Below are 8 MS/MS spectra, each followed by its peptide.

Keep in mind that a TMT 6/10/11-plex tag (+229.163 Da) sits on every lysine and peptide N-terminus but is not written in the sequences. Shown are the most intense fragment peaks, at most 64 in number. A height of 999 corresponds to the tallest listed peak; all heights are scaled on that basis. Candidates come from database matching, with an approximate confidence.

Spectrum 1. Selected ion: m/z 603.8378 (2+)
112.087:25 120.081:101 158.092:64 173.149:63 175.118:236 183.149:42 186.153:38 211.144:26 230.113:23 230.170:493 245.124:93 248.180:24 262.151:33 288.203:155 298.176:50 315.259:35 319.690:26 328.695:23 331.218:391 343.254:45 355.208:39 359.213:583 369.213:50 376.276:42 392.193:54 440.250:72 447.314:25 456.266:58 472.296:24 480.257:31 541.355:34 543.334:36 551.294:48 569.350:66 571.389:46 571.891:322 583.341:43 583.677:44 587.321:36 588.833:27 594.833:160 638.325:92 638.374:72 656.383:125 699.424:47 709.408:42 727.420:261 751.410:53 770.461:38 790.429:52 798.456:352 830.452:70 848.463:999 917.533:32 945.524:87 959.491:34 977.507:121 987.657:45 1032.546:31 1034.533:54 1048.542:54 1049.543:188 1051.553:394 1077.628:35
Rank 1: EPLSAAFSR
Est. probability: 99%
Backbone bonds with an ion: 8 of 8; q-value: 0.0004; Measured neutral mass: 1205.661 Da
Peak labels:
  175.12 y1
  262.15 y2
  480.26 y4
  551.29 y5
  638.33 y6
  751.41 y7
  848.46 y8
  359.21 b1
  456.27 b2
  569.35 b3
  656.38 b4
  727.42 b5
  798.46 b6
  945.52 b7
  158.09 y1-17
  245.12 y2-17
  392.19 y3-17
  830.45 y8-18
  638.37 b4-18
  709.41 b5-18
  331.22 a1
  541.36 a3
  699.42 a5
  770.46 a6
  917.53 a7
  594.83 p-18^2+
  183.15 PL-28 internal
  211.14 PL internal
  230.11 SAA internal
  298.18 PLS internal
  369.21 PLSA internal
  440.25 PLSAA internal
  587.32 PLSAAF internal
  112.09 immonium R-17
  120.08 immonium F
  230.17 intact tag

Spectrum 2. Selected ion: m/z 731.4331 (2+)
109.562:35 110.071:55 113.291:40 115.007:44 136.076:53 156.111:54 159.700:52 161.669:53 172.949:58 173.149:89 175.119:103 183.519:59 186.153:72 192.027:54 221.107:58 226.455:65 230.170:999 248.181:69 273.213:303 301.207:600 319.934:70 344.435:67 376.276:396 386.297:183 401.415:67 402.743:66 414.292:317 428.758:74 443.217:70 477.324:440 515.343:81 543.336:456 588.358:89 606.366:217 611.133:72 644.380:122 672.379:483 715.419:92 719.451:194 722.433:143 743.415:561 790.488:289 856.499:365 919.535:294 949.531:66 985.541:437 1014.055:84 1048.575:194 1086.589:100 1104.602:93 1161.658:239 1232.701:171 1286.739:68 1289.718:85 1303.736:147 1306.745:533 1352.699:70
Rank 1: ALEEALETK
Est. probability: 99%
Backbone bonds with an ion: 8 of 8; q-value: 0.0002; Measured neutral mass: 1460.852 Da
Peak labels:
  376.28 y1
  477.32 y2
  606.37 y3
  719.45 y4
  790.49 y5
  919.54 y6
  1048.58 y7
  1161.66 y8
  301.21 b1
  414.29 b2
  543.34 b3
  672.38 b4
  743.42 b5
  856.50 b6
  985.54 b7
  1086.59 b8
  588.36 y3-18
  273.21 a1
  386.30 a2
  515.34 a3
  644.38 a4
  715.42 a5
  722.43 p-18^2+
  443.22 LEEA internal
  230.17 intact tag

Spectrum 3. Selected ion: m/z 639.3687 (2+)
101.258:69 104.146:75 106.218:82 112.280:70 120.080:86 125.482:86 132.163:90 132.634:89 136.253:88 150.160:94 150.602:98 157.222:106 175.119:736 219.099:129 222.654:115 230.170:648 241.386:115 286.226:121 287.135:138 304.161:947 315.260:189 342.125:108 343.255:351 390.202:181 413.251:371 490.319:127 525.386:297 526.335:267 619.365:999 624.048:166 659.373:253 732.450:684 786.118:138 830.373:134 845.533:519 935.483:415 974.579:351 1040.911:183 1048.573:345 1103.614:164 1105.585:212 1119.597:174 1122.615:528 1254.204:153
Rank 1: LFEILEER
Est. probability: 99%
Backbone bonds with an ion: 7 of 7; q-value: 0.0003; Measured neutral mass: 1276.723 Da
Peak labels:
  175.12 y1
  304.16 y2
  659.37 y5
  935.48 y7
  343.26 b1
  490.32 b2
  619.37 b3
  732.45 b4
  845.53 b5
  974.58 b6
  1103.61 b7
  287.14 y2-17
  315.26 a1
  390.20 FEI internal
  120.08 immonium F
  230.17 intact tag

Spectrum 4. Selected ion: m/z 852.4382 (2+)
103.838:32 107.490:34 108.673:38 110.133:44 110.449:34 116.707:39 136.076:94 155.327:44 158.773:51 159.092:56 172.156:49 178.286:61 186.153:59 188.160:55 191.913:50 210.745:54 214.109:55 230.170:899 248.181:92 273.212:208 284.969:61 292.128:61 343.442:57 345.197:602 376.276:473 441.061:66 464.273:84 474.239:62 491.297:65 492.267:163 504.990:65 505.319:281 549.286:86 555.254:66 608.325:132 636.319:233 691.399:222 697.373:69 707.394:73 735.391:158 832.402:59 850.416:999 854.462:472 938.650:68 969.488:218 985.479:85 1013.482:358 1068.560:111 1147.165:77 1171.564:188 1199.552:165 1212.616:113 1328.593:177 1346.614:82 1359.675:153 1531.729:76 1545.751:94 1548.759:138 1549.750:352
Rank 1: DFGSVDYWEK
Est. probability: 99%
Backbone bonds with an ion: 9 of 9; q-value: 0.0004; Measured neutral mass: 1702.862 Da
Peak labels:
  376.28 y1
  505.32 y2
  691.40 y3
  854.46 y4
  969.49 y5
  1068.56 y6
  1212.62 y8
  1359.68 y9
  345.20 b1
  492.27 b2
  549.29 b3
  636.32 b4
  735.39 b5
  850.42 b6
  1013.48 b7
  1199.55 b8
  1328.59 b9
  832.40 b6-18
  464.27 a2
  608.33 a4
  707.39 a5
  985.48 a7
  1171.56 a8
  292.13 FGS internal
  136.08 immonium Y
  159.09 immonium W
  230.17 intact tag

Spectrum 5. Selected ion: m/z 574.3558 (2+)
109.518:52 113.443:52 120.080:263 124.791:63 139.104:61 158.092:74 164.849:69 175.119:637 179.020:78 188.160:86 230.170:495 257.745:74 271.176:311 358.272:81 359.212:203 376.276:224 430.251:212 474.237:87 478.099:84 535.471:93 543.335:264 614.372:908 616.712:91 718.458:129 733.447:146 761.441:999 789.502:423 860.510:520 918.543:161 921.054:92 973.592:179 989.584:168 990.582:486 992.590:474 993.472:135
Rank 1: EALAFVIR
Est. probability: 99%
Backbone bonds with an ion: 7 of 7; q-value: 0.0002; Measured neutral mass: 1146.697 Da
Peak labels:
  175.12 y1
  718.46 y6
  789.50 y7
  359.21 b1
  430.25 b2
  543.34 b3
  614.37 b4
  761.44 b5
  860.51 b6
  973.59 b7
  158.09 y1-17
  271.18 y2-17
  733.45 a5
  120.08 immonium F
  230.17 intact tag

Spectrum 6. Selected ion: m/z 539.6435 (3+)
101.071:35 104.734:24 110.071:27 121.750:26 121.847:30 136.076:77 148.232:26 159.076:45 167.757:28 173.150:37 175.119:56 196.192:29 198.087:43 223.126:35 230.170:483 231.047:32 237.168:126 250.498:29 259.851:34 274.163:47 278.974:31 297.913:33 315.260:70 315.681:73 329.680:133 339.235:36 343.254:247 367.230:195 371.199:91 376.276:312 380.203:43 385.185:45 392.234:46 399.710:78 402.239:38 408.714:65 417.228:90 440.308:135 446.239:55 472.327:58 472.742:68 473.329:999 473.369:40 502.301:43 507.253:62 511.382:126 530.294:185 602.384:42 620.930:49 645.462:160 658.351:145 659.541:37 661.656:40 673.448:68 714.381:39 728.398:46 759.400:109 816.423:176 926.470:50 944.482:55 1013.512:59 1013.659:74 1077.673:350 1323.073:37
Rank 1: HYQTGQSLPK
Est. probability: 99%
Backbone bonds with an ion: 8 of 9; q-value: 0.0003; Measured neutral mass: 1615.909 Da
Peak labels:
  376.28 y1
  473.33 y2
  237.17 y2^2+
  673.45 y4
  367.23 b1
  530.29 b2
  658.35 b3
  329.68 b3^2+
  759.40 b4
  380.20 b4^2+
  816.42 b5
  408.71 b5^2+
  944.48 b6
  472.74 b6^2+
  371.20 b4-18^2+
  399.71 b5-18^2+
  926.47 b6-18
  1013.51 b7-18
  507.25 b7-18^2+
  339.24 a1
  502.30 a2
  159.08 TG internal
  101.07 immonium Q
  110.07 immonium H
  136.08 immonium Y
  230.17 intact tag

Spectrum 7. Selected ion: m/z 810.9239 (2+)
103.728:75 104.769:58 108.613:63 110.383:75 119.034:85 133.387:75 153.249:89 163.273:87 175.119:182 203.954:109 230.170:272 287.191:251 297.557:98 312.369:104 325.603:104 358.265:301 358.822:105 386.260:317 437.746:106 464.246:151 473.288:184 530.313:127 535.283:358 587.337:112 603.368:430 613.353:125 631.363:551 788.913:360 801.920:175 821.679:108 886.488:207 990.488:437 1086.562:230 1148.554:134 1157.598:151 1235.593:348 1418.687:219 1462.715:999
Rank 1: GVSGTPASAEASTTR
Est. probability: 99%
Backbone bonds with an ion: 9 of 14; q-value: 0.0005; Measured neutral mass: 1619.833 Da
Peak labels:
  175.12 y1
  464.25 y4
  535.28 y5
  990.49 y10
  1148.55 y12
  1235.59 y13
  287.19 b1
  386.26 b2
  473.29 b3
  530.31 b4
  631.36 b5
  886.49 b8
  1086.56 b10
  1157.60 b11
  613.35 b5-18
  358.27 a2
  603.37 a5
  801.92 p-18^2+
  230.17 intact tag

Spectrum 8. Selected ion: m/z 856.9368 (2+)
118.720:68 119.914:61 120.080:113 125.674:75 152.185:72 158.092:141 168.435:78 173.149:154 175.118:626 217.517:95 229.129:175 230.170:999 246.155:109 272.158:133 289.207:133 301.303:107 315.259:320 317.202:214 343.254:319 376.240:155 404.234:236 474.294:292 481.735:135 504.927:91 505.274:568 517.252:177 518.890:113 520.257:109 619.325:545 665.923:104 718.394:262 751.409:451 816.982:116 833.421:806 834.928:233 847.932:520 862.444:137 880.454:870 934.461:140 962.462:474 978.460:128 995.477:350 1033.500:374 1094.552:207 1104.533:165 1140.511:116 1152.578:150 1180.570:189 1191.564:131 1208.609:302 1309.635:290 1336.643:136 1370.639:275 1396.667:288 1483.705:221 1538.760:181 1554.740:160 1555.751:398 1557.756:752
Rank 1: SSTNVDEAFSSLAR
Est. probability: 99%
Backbone bonds with an ion: 10 of 13; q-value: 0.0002; Measured neutral mass: 1711.859 Da
Peak labels:
  175.12 y1
  246.16 y2
  751.41 y7
  880.45 y8
  995.48 y9
  1094.55 y10
  1309.64 y12
  1396.67 y13
  317.20 b1
  404.23 b2
  619.33 b4
  718.39 b5
  833.42 b6
  962.46 b7
  1033.50 b8
  1180.57 b9
  1538.76 b13
  158.09 y1-17
  229.13 y2-17
  862.44 y8-18
  978.46 y9-17
  1191.56 y11-17
  289.21 a1
  376.24 a2
  1152.58 a9
  847.93 p-18^2+
  272.16 SLA internal
  120.08 immonium F
  230.17 intact tag

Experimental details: This one is from Canis lupus familiaris. Protease for the digest: trypsin. Tandem mass spectra were obtained on Orbitrap Fusion Lumos.